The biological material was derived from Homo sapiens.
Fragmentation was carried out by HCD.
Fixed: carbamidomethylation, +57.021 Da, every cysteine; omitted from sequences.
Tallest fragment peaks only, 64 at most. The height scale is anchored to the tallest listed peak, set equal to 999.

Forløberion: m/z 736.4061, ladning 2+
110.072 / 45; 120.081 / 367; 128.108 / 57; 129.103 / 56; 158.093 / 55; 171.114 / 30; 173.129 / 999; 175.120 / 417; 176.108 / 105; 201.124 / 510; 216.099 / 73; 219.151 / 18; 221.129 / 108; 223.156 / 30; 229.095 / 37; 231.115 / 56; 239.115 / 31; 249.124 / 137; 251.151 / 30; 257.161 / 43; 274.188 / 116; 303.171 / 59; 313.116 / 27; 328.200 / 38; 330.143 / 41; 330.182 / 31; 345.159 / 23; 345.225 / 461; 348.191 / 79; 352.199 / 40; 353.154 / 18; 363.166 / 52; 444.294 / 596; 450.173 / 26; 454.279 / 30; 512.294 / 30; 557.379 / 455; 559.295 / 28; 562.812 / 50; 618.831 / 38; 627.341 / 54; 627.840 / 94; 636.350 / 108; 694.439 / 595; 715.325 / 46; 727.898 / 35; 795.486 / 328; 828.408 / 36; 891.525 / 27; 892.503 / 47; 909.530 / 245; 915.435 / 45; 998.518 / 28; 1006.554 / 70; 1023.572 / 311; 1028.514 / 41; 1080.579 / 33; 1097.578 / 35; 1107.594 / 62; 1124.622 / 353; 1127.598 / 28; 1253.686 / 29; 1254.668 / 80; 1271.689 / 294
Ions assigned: 175.120 = y1, 274.188 = y2, 345.225 = y3, 444.294 = y4, 557.379 = y5, 694.439 = y6, 795.486 = y7, 909.530 = y8, 1023.572 = y9, 512.294 = y9²⁺, 1124.622 = y10, 562.812 = y10²⁺, 1271.689 = y11, 636.350 = y11²⁺, 201.124 = b2, 348.191 = b3, 915.435 = b8, 1028.514 = b9, 1127.598 = b10, 158.093 = y1-NH3, 257.161 = y2-NH3, 328.200 = y3-NH3, 891.525 = y8-H2O, 892.503 = y8-NH3, 1006.554 = y9-NH3, 1107.594 = y10-NH3, 1253.686 = y11-H2O, 1254.668 = y11-NH3, 627.341 = y11-H2O²⁺, 627.840 = y11-NH3²⁺, 330.182 = b3-H2O, 173.129 = a2, 727.898 = p-NH3²⁺, 171.114 = internal VA, 216.099 = internal TN, 221.129 = internal FT-CO, 223.156 = internal HI-CO, 229.095 = internal NN, 231.115 = internal FT-H2O, 239.115 = internal TH, 249.124 = internal FT, 251.151 = internal HI, 330.143 = internal TNN, 345.159 = internal FTN-H2O, 352.199 = internal THI, 363.166 = internal FTN, 110.072 = immonium H, 120.081 = immonium F
Candidates:
- TVFTNNTHIVAVR [high]
Mods: none; Formula: C65H106N20O19; Calculated monoisotopic mass: 1470.7943 Da; Matched intensity: 92%; Species: Homo sapiens; Order not shown by the fragments: T1-V2